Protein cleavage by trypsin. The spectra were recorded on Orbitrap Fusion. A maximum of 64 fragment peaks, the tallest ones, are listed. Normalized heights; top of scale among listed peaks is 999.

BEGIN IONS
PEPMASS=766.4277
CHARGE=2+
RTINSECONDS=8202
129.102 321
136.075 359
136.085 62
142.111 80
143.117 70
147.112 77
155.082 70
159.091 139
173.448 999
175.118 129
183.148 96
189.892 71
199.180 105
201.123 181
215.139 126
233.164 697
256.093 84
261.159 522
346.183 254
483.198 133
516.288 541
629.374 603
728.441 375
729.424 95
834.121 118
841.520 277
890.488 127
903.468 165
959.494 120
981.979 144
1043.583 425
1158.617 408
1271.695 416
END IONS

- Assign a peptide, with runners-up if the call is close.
  IFLDSDLVIGIGNR (confidence 0.99)

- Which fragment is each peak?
  175.118 -> y1 | 233.164 -> a2 | 261.159 -> b2 | 346.183 -> y3 | 516.288 -> y5 | 629.374 -> y6 | 728.441 -> y7 | 841.520 -> y8 | 1043.583 -> y10 | 1158.617 -> y11 | 1271.695 -> y12

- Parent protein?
  Glyoxylate carboligase (ABID13_002831, A0AA41K554, Enterocloster citroniae), residues 264 to 277.

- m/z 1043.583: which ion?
  At m/z 1043.583: y10, corresponding to the last 10 residues (SDLVIGIGNR), charge 1+.